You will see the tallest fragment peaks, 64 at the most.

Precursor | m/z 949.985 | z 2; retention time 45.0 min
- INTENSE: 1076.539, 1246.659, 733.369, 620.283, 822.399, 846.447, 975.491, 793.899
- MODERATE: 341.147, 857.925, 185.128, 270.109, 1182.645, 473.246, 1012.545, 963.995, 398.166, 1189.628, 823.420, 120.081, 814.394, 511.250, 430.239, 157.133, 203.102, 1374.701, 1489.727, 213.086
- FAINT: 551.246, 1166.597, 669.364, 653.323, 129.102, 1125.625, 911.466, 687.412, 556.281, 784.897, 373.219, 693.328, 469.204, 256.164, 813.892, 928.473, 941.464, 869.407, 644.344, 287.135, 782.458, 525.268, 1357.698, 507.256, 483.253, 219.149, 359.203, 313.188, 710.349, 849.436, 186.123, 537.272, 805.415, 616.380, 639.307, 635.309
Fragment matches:
203.102	y2
359.203	y3
473.246	y4
620.283	y5
733.369	y6
846.447	y7
975.491	y8
1076.539	y9
1189.628	y10
1246.659	y11
1374.701	y12
1489.727	y13
793.899	y14^2
822.399	y15^2
857.925	y16^2
185.128	b2
256.164	b3
313.188	b4
525.268	b6
653.323	b7
710.349	b8
823.420	b9
1166.597	b12
556.281	y5-64
669.364	y6-64
1012.545	y9-64
1125.625	y10-64
1182.645	y11-64
1357.698	y12-17
784.897	y14-18^2
813.892	y15-17^2
507.256	b6-18
635.309	b7-18
693.328	b8-17
805.415	b9-18
157.133	a2
941.464	p-17^2
213.086	internal PD
270.109	internal GPD
341.147	internal PDQ
398.166	internal GPDQ
511.250	internal PDQGI
Top candidate: ALAGPDQGITEILM(ox)NRPS
Reliability: 99%
Not ruled out: nothing close
PTMs: oxidation on M14 | Share of listed intensity explained: 82% | Cleavages seen: 15 of 17 | Precursor neutral mass: 1897.955 Da | Residues the ladder does not order: A1-L2, P17-S18

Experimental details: The sample material stems from Homo sapiens. The fragmentation method was HCD.